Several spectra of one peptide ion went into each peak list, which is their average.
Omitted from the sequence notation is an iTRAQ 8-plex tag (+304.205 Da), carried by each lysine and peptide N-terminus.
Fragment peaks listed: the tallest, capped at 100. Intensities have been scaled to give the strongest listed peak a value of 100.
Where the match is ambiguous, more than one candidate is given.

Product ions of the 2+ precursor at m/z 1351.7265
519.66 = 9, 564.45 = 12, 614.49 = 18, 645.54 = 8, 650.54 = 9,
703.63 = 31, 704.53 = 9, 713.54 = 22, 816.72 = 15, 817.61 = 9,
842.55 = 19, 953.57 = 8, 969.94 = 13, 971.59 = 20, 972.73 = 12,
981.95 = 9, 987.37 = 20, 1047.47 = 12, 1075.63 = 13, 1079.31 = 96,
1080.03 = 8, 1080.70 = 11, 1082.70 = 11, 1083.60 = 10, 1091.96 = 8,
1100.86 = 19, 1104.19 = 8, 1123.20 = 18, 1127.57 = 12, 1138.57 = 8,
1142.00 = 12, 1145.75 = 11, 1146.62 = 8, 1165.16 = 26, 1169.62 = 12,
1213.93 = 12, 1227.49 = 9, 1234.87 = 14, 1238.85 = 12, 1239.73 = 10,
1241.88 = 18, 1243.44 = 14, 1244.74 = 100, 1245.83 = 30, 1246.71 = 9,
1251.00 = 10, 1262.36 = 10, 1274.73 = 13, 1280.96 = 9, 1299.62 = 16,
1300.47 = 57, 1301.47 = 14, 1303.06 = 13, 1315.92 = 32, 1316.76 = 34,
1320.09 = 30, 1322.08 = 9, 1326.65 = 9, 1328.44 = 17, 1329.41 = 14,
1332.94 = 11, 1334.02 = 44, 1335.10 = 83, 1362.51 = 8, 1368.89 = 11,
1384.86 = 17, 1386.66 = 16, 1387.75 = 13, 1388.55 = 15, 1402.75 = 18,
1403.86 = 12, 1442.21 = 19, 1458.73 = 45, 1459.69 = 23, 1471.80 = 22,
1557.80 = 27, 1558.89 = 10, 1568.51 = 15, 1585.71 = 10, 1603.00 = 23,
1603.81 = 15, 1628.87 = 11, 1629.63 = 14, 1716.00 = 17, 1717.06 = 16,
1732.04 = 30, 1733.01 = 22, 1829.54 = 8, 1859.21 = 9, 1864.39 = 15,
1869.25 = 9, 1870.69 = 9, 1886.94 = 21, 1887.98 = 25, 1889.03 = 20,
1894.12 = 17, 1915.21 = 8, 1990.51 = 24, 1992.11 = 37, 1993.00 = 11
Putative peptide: VNANIGNSAVASSIEEEVYK
Estimated confidence: 99%
Also possible: none close
Modified residues: only the fixed ones | Explained intensity: 45% | Cleavages seen: 14 of 19 | Source protein: Phosphomethylpyrimidine synthase, chloroplastic (THIC, O82392) | Position in protein: 225-244 | Taxon: Arabidopsis thaliana | Stretches of unproven order: V1-N4, G6-N7, Y19-K20
Fragment annotation: 614.49 -> y2 | 703.63 -> b4 | 704.53 -> b4 M+1 | 713.54 -> y3 | 816.72 -> b5 | 817.61 -> b5 M+1 | 842.55 -> y4 | 953.57 -> y5-18 | 971.59 -> y5 | 972.73 -> y5 M+1 | 1082.70 -> y6-18 | 1100.86 -> y6 | 1127.57 -> b9-18 | 1145.75 -> b9 | 1146.62 -> b9 M+1 | 1213.93 -> y7 | 1244.74 -> b10 | 1245.83 -> b10 M+1 | 1300.47 -> y8 | 1301.47 -> y8 M+1 | 1315.92 -> b11 | 1384.86 -> b12-18 | 1402.75 -> b12 | 1403.86 -> b12 M+1 | 1458.73 -> y10 | 1459.69 -> y10 M+1 | 1471.80 -> b13-18 | 1557.80 -> y11 | 1558.89 -> y11 M+1 | 1603.00 -> b14 | 1603.81 -> b14 M+1 | 1628.87 -> y12 | 1716.00 -> y13 | 1717.06 -> y13 M+1 | 1732.04 -> b15 | 1733.01 -> b15 M+1 | 1886.94 -> y15 | 1887.98 -> y15 M+1

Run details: The sample was prepared from Arabidopsis thaliana. Acquired with CID fragmentation. Fragments were measured at unit resolution, so match them within 0.5 m/z.